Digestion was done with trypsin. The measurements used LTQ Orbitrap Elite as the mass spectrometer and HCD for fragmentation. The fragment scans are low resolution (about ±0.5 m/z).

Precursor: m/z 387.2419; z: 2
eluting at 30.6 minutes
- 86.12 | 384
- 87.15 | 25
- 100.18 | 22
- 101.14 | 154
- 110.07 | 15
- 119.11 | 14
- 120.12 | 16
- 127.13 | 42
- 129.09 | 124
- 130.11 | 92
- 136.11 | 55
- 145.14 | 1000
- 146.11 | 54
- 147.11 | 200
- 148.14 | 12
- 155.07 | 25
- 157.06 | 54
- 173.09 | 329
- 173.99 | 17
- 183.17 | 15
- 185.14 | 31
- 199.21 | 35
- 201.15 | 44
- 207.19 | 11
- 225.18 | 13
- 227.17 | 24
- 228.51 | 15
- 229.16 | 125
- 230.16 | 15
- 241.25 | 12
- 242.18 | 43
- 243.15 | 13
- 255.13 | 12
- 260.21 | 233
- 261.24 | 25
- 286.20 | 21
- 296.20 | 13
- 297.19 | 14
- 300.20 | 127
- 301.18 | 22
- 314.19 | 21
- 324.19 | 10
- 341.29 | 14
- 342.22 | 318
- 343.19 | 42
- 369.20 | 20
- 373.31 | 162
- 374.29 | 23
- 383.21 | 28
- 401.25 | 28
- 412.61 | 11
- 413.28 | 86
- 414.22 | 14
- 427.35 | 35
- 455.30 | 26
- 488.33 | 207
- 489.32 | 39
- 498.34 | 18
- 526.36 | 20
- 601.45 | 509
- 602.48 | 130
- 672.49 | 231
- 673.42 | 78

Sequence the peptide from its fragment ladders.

A neutral mass of 772.469 Da follows from the precursor at m/z 387.2419 with charge 2+.

Beginning at water plus a proton (19.018), read the y ions from the C-terminus:
y1 147.11: +128.09 = K/Q
y2 260.21: +113.10 = L/I
y3 373.31: +113.10 = L/I
y4 488.33: +115.02 = D
y5 601.45: +113.12 = L/I
y6 672.49: +71.04 = A
Difference between MH+ and the last y ion: 100.99 = T

b ions read from the N-terminal end; the starting point is a proton (1.007):
b2 173.09: +172.08 = a gap that fits A + T, or D + G (order open)
b3 286.20: +113.11 = L/I
b4 401.25: +115.05 = D
Final b -> MH+ less water: 354.22 = a gap, not read here

The peptide that matches is TALDLLK, with a calculated mass of 772.469 Da. The mass differences alone cannot distinguish L from I or K from Q.

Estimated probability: 99%
Fragment matches:
| m/z | ion |
|---|---|
| 86.12 | imm(L/I) |
| 129.09 | y_1-H2O |
| 145.14 | a_2 |
| 147.11 | y_1 |
| 155.07 | b_2-H2O |
| 173.09 | b_2 |
| 242.18 | y_2-H2O |
| 260.21 | y_2 |
| 286.20 | b_3 |
| 373.31 | y_3 |
| 374.29 | y_3 isotope |
| 383.21 | b_4-H2O |
| 401.25 | b_4 |
| 488.33 | y_4 |
| 489.32 | y_4 isotope |
| 601.45 | y_5 |
| 602.48 | y_5 isotope |
| 672.49 | y_6 |
| 673.42 | y_6 isotope |